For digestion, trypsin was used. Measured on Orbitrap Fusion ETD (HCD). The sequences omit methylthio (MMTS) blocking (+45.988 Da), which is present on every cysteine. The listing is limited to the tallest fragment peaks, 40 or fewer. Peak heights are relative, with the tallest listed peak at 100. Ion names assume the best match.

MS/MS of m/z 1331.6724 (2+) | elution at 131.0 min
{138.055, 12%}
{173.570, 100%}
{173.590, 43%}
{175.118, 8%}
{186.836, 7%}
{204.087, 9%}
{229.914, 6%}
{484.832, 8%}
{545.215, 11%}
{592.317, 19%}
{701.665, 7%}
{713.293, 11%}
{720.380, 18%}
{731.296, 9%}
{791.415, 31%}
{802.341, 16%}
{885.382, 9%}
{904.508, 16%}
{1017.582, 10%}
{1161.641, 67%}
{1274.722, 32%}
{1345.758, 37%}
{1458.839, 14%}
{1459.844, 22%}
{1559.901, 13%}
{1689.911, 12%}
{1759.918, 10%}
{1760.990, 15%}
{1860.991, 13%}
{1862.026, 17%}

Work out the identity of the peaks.
y1	175.118
b6	545.215
y5	592.317
b7-H2O	713.293
y6	720.380
b7	731.296
y7	791.415
b8	802.341
b9-H2O	885.382
y8	904.508
y9	1017.582
y11	1161.641
y12	1274.722
y13	1345.758
y14	1458.839
y14 isotope	1459.844
y15	1559.901
y18	1860.991

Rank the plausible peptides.
* N[Deamidated]GSGLDWATAETLALGSLLAQGFNVR, probability 0.95